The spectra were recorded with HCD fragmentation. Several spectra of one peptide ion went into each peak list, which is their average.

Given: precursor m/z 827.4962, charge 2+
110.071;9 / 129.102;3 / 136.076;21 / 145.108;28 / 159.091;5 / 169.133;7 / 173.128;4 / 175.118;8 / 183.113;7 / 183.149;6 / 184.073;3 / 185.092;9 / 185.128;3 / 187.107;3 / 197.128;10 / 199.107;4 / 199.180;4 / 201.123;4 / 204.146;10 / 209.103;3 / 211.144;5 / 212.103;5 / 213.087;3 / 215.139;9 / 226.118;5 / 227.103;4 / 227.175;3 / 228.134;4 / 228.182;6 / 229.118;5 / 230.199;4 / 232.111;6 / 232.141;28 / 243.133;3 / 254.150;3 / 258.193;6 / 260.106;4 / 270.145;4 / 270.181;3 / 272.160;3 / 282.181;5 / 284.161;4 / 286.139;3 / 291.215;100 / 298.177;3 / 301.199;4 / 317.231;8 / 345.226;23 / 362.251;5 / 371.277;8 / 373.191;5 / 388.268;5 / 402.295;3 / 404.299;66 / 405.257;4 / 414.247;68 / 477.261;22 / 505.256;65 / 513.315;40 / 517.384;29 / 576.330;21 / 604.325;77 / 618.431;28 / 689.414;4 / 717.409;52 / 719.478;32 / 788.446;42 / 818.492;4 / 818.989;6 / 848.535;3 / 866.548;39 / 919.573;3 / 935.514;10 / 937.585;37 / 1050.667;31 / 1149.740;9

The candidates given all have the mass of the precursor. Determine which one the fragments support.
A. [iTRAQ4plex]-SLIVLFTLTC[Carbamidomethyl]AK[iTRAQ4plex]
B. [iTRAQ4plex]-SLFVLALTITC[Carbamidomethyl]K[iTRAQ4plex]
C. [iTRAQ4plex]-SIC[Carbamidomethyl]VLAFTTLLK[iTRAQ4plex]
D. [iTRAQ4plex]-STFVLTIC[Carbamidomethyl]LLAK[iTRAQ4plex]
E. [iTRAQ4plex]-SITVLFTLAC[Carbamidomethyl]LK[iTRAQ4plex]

Candidate C.

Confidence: 0.99
Assigned peaks: cleaved tag (145.11), LA internal (185.13), TL-H2O internal (197.13), LL-CO internal (199.18), a(1) (204.15), TL internal (215.14), LL internal (227.18), C[Carbamidomethyl]V-CO internal (232.11), b(1) (232.14), C[Carbamidomethyl]V internal (260.11), y(1) (291.22), a(2) (317.23), b(2) (345.23), IC[Carbamidomethyl]V internal (373.19), y(2) (404.30), a(3) (477.26), b(3) (505.26), y(3) (517.38), a(4) (576.33), b(4) (604.33), y(4) (618.43), a(5) (689.41), b(5) (717.41), y(5) (719.48), b(6) (788.45), p-H2O^2+ (818.49), p-NH3^2+ (818.99), y(6)-H2O (848.54), y(6) (866.55), y(7)-H2O (919.57), b(7) (935.51), y(7) (937.59), y(8) (1050.67), y(9) (1149.74)